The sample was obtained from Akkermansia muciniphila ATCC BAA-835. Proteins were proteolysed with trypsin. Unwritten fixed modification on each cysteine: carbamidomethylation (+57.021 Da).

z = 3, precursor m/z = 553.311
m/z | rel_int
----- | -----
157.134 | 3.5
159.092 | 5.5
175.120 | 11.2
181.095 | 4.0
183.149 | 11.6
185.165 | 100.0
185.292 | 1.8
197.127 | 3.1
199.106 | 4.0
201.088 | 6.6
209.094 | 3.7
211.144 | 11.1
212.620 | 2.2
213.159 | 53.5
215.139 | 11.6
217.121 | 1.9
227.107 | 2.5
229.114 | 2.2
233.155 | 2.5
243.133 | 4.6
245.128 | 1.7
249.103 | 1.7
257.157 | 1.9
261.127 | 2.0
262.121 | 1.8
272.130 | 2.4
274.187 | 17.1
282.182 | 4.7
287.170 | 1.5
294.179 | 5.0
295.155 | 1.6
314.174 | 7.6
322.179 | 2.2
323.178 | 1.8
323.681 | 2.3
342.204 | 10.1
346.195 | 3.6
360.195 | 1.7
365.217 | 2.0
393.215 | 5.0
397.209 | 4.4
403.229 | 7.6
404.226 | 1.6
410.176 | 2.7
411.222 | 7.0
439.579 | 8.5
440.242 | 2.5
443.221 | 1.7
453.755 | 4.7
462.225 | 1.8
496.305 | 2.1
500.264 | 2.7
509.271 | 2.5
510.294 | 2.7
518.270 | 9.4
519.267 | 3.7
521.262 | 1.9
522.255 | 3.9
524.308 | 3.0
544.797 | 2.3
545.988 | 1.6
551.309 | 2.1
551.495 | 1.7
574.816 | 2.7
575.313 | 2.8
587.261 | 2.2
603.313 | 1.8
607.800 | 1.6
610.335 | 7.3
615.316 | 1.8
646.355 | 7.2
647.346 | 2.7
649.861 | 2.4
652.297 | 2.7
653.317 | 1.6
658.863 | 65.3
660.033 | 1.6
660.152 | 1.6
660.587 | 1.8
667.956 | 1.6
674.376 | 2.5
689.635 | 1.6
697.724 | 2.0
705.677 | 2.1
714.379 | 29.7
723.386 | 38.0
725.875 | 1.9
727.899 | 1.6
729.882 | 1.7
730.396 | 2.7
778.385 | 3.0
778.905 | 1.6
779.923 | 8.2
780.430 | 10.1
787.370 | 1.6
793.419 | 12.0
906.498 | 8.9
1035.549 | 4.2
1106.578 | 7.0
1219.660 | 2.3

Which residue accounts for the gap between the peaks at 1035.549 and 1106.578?
The spacing of 71.029 matches alanine (A), whose residue mass is 71.037.

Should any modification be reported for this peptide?
No, none.

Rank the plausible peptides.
{"VLEPLAELFKDEVR": "secure"}

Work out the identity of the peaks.
y1: 175.120
y2: 274.187
y3: 403.229
y5: 646.355
y5^2: 323.681
y6: 793.419
y6^2: 397.209
y7: 906.498
y7^2: 453.755
y8: 1035.549
y8^2: 518.270
y9: 1106.578
y10: 1219.660
y10^2: 610.335
y11^2: 658.863
y11^3: 439.579
y12^2: 723.386
y13^2: 779.923
b2: 213.159
b3: 342.204
y2-17: 257.157
y8-18^2: 509.271
y9-18^2: 544.797
y11-18^2: 649.861
y12-18^2: 714.379
a2: 185.165
internal-PL-28: 183.149
internal-AE: 201.088
internal-PL: 211.144
internal-LE-28: 215.139
internal-LE: 243.133
internal-PLA: 282.182
internal-EPLA: 411.222
internal-PLAEL: 524.308
y13^2+i: 780.430